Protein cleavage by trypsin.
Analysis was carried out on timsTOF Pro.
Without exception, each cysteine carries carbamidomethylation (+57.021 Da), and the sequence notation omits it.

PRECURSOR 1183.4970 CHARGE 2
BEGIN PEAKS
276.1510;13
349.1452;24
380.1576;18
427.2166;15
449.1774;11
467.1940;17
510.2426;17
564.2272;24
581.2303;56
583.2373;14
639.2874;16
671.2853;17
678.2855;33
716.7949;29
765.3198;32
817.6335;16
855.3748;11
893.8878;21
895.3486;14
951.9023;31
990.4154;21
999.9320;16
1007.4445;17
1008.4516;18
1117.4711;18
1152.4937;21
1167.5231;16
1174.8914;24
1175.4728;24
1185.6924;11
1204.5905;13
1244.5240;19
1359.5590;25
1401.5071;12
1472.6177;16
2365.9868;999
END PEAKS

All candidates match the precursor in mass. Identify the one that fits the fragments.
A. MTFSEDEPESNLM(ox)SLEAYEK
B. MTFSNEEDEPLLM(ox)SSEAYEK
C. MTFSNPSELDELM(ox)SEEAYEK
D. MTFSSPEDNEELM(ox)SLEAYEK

MTFSNPSELDELM(ox)SEEAYEK, option C.

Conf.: high
Fragment matches: 276.15 y2, 380.16 b3, 449.18 b4-H2O, 467.19 b4, 510.24 y4, 581.23 b5, 639.29 y5, 671.29 y11-H2O++, 678.29 b6, 765.32 b7, 855.37 y7, 990.42 b9-NH3, 1007.44 b9, 1008.45 b9 isotope, 1244.52 y10, 1359.56 y11, 1472.62 y12, 2365.99 precursor